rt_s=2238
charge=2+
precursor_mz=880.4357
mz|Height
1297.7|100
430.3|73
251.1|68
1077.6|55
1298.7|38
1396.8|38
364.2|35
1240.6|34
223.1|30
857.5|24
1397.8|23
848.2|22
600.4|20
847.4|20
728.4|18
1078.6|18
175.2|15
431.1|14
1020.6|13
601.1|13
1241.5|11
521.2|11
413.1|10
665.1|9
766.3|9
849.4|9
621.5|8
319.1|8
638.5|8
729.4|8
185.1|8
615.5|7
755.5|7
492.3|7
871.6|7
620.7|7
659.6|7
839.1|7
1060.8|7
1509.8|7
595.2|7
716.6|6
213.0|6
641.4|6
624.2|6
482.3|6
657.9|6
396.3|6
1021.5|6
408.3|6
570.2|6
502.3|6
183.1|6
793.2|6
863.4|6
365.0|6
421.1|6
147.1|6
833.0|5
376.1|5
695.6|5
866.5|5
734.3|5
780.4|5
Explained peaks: {"y1 +R": 175.2, "y4 +PSA": 430.3, "y6 +GL": 600.4, "y7 +Q": 728.4, "y8 +E": 857.5, "y9 +Y": 1020.6, "y10 +G": 1077.6, "y11 +Y": 1240.6, "y12 +G": 1297.7, "y13 +V": 1396.8, "y14 +I": 1509.8, "y14 2+": 755.5, "b2 +SY": 251.1, "b3 +I": 364.2, "b5-H2O": 502.3, "a2": 223.1, "a5": 492.3, "p-H2O 2+": 871.6, "b3 M+1": 365.0, "y4 M+1": 431.1, "y7 M+1": 729.4, "y9 M+1": 1021.5, "y10 M+1": 1078.6, "y11 M+1": 1241.5, "y12 M+1": 1298.7, "y13 M+1": 1397.8}
Best match: SYIVGYGYEQGLPSAR (prob. 99%)
Formula: C80H118N20O25 | Theoretical neutral mass: 1758.8577 Da | Error: -0.5 ppm | Backbone bonds with an ion: 11 of 15 | Organism: Ruminiclostridium cellulolyticum | Measured neutral mass: 1758.857 Da | Cleavage: one end was not made by the enzyme | Residues whose order the peaks leave open: S1-Y2, G11-L12, P13-A15

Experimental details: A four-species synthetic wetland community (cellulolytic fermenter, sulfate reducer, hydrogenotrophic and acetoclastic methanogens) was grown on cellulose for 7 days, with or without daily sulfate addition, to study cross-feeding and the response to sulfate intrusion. Experimental condition: organism: Ruminiclostridium cellulolyticum + Desulfovibrio vulgaris + Methanospirillum hungatei + Methanosaeta concilii; strain: H10 + Hildenborough + JF-1 + GP6; material: cells (quad-culture cell pellet); medium: modified VM medium with 10 g/L cellulose. Protein cleavage by trypsin. The mass spectrometer used was LTQ Orbitrap Elite, with HCD as the fragmentation method. Fragment m/z values are accurate only to about 0.5.